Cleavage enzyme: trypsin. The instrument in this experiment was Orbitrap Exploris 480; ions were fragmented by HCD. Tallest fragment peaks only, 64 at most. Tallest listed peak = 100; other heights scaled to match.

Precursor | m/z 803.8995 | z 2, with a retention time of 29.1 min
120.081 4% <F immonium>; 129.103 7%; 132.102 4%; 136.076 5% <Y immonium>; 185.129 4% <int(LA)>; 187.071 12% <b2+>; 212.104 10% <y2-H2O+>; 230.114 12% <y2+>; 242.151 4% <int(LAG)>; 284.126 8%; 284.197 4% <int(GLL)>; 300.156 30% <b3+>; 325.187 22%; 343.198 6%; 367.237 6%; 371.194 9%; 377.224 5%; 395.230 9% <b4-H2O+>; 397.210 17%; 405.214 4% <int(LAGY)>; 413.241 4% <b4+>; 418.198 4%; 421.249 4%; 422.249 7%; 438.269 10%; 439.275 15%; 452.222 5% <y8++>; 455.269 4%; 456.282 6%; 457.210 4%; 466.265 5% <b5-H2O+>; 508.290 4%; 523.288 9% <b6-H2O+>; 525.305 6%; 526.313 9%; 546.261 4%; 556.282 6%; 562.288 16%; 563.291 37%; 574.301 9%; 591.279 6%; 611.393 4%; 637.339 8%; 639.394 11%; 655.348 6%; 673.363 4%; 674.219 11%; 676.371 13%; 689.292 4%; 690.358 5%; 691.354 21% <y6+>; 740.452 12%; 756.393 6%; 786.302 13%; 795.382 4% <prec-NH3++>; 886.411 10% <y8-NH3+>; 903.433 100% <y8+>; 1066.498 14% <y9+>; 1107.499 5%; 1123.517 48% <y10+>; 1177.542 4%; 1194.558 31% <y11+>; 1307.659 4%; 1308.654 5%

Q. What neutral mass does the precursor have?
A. 1605.784 Da, where the mass equals 2 times (m/z − 1.00728).

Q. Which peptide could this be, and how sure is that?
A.
* EGLLAGYPDGTFRPN (firm, 99%)